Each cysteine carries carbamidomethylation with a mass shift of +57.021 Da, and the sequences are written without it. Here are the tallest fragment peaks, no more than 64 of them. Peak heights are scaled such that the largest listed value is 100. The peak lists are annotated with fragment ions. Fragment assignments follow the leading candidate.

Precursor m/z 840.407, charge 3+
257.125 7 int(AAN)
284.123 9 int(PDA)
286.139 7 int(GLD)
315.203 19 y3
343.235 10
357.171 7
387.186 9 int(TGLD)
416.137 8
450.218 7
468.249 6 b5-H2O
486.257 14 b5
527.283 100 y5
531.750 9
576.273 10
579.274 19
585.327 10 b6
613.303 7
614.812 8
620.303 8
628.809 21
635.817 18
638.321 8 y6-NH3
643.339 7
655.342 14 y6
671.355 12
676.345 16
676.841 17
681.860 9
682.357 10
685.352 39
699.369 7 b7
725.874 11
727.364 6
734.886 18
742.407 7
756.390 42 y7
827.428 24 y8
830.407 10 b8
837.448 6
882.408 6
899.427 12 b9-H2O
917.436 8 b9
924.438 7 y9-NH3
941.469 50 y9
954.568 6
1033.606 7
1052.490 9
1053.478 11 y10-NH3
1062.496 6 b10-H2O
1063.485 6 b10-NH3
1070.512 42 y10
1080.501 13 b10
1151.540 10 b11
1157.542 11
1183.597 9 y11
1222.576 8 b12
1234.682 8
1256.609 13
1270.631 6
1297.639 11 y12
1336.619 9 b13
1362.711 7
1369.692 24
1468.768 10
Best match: VTGLDVNMSYAANLENATQPDAPK
Probability: 0.99
Could also be: n/a
Modified residues: none
Molecular formula: C107H171N29O39S
Calculated monoisotopic mass: 2518.2010 Da
Matched intensity: 55%
Cleavages seen: 16 of 23
Neutral mass: 2518.199 Da
Order taken from the database: V1-D5, P20-D21, A22-K24

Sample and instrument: Derived from Myxococcus xanthus. The study asks how the diguanylate cyclase DmxA is recruited to the cell division site in Myxococcus xanthus and how its cytokinesis-timed c-di-GMP burst yields phenotypically similar daughter cells. Proximity labelling with miniTurbo-tagged baits (DmxA, FtsK) versus an sfGFP-miniTurbo control was used in cephalexin-treated cells to find divisome partners. Sample details: material: cells; treatment: biotin 100 µM and cephalexin 35 µg/ml; time: 4 h; medium: 1% CTT liquid medium; extract: streptavidin enrichment of biotinylated proteins, on-bead tryptic digest. Proteins were subjected to digestion with trypsin. For these measurements the instrument was Orbitrap Exploris 480 and fragmentation was done by HCD.